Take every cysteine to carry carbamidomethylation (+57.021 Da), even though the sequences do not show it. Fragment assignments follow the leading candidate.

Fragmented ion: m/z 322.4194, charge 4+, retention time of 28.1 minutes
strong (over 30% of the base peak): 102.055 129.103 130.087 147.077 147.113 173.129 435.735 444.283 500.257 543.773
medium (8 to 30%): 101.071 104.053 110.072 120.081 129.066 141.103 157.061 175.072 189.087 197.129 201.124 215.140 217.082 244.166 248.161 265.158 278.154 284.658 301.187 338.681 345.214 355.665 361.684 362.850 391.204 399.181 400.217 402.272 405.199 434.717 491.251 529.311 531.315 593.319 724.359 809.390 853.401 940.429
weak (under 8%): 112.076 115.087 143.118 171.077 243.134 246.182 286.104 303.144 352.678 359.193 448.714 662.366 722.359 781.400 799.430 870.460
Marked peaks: 129.103 [y(1)-H2O+], 147.113 [y(1)+], 130.087 [y(1)-NH3+], 173.129 [a(2)+], 147.077 [int SS-CO], 435.735 [y(7)++], 543.773 [y(9)++], 102.055 [imm. E], 500.257 [y(8)++], 201.124 [b(2)+], 400.217 [y(6)++], 278.154 [y(2)+], 175.072 [int SS], 491.251 [y(8)-H2O++], 189.087 [int SE-CO], 110.072 [imm. H], 217.082 [int SE], 104.053 [imm. M], 391.204 [b(7)++], 362.850 [y(9)+++], 157.061 [int SS-H2O], 662.366 [y(5)+], 799.430 [y(6)+], 781.400 [b(7)+], 870.460 [y(7)+]
Call: ISSEAHREVMK
How sure: 99%
Mods: none | Molecular formula: C53H91N17O18S | Precursor mass error: +2.8 ppm | Matched intensity: 63% | Bonds covered: 8 of 10 | Protein match: Xaa-Pro dipeptidase (PEPD, P12955) | Position in protein: 201-211 | Organism: Homo sapiens | Precursor neutral mass: 1285.648 Da | Residues the ladder does not order: I1-S2, E8-V9

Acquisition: The origin of the sample is Homo sapiens. Experimental condition: material: colorectal tissue, microdissected cells (FFPE); clinical group: cancer. enzyme=trypsin. Fragmentation used: HCD.